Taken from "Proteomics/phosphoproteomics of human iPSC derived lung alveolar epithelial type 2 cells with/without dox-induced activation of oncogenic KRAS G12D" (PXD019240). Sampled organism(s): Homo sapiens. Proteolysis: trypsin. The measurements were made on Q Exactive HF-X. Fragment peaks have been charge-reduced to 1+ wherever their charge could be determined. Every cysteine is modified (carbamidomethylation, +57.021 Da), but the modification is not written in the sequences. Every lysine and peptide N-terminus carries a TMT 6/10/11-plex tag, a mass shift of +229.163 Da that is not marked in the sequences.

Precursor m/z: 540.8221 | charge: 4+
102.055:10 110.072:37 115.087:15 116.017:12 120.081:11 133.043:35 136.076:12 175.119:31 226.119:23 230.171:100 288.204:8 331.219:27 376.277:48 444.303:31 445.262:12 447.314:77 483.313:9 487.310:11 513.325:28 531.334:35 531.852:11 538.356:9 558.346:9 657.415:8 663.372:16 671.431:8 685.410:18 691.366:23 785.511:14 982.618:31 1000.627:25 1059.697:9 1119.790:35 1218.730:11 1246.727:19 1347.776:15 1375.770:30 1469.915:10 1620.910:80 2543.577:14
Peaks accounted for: y1 (376.277) | y2 (447.314) | y5 (785.511) | y9 (1469.915) | b1 (331.219) | b2 (444.303) | b3 (531.334) | b4 (691.366) | b7 (1246.727) | b8 (1375.770) | y4-NH3 (671.431) | b3-H2O (513.325) | a4 (663.372) | a7 (1218.730) | a8 (1347.776) | int(PTKE) (685.410) | Imm-E (102.055) | Imm-C(cam) (133.043) | cleaved tag (230.171)
Putative peptide: TLSCPTKEPQIAK
ID confidence: 99%
Modifications: only the fixed ones
Formula: C87[13C]12H169N20[15N]3O27S
Error: +0.0 ppm
Share of listed intensity explained: 57%
Bond coverage: 8 of 12
Protein: Protein O-glucosyltransferase 3 (POGLUT3, Q7Z4H8)
Observed mass: 2159.259 Da
Order taken from the database: P5-K7, P9-I11